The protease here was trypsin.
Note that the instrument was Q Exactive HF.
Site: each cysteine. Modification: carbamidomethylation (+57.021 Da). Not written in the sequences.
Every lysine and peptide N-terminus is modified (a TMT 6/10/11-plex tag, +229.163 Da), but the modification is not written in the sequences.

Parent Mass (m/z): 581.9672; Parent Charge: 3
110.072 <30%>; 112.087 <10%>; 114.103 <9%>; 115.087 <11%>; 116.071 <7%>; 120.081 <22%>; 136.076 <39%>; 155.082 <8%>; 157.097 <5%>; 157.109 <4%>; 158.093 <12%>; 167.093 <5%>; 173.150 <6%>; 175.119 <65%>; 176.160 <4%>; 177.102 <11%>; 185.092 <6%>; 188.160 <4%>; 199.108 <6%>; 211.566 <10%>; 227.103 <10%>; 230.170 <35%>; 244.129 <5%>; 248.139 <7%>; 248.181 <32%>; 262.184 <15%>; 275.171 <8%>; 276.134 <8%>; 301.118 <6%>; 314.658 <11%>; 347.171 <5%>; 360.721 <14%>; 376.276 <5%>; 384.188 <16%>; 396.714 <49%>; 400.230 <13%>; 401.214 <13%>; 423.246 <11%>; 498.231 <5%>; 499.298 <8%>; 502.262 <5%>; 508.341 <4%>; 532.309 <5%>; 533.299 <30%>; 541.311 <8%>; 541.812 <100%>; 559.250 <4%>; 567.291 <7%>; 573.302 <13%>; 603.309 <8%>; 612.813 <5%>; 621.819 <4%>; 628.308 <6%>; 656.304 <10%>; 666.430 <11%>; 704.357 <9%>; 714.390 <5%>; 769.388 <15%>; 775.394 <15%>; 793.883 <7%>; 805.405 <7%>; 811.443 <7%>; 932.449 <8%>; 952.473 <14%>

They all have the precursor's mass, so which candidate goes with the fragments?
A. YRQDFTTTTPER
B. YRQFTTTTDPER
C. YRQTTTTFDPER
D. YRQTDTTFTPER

A; YRQDFTTTTPER. Matched b and y ions by option: 10 for A, 3 for B, 3 for C and 5 for D.

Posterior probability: 99%
Identified fragments:
mz,ion
112.087,Imm-R-NH3
120.081,Imm-F
136.076,Imm-Y
157.109,y1-H2O
158.093,y1-NH3
175.119,y1
230.170,whole tag
275.171,b2++
384.188,y3-NH3
396.714,b4++
401.214,y3
502.262,y4
532.309,b2-NH3
603.309,y5
612.813,b8-H2O++
621.819,b8++
704.357,y6
775.394,b4-NH3
805.405,y7
952.473,y8